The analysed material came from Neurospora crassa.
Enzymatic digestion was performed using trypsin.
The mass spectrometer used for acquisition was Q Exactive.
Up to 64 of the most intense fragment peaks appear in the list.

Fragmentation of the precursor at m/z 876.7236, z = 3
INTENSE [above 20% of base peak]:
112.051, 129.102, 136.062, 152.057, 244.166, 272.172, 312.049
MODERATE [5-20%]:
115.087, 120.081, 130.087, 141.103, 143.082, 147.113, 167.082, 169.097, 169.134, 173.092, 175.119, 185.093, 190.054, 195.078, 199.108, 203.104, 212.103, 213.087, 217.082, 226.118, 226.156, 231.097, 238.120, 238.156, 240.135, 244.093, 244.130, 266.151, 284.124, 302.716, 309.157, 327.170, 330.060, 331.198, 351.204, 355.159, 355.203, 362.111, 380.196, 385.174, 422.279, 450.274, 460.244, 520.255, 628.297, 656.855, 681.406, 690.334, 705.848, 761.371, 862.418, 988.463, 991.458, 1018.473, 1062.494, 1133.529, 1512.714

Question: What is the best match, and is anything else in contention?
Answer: AATETTDEKAPAS[Phospho]AAAAETATESEPK
Estimated probability: 0.98
Could also be: none close

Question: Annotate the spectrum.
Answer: 115.087 = a2, 129.102 = y1-H2O, 130.087 = y1-NH3, 143.082 = b2, 147.113 = y1, 226.118 = b3-H2O, 226.156 = y2-H2O, 240.135 = internal APA, 244.130 = b3, 244.166 = y2, 355.159 = b4-H2O, 355.203 = y3-H2O, 460.244 = y4, 628.297 = b13-H3PO4²⁺, 690.334 = y6, 761.371 = y7, 862.418 = y8, 991.458 = y9, 1018.473 = b10, 1062.494 = y10, 1133.529 = y11, 1512.714 = y16-H3PO4

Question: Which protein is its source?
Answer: SAP domain-containing protein (NCU11259, A7UWA9), residues 76 to 101.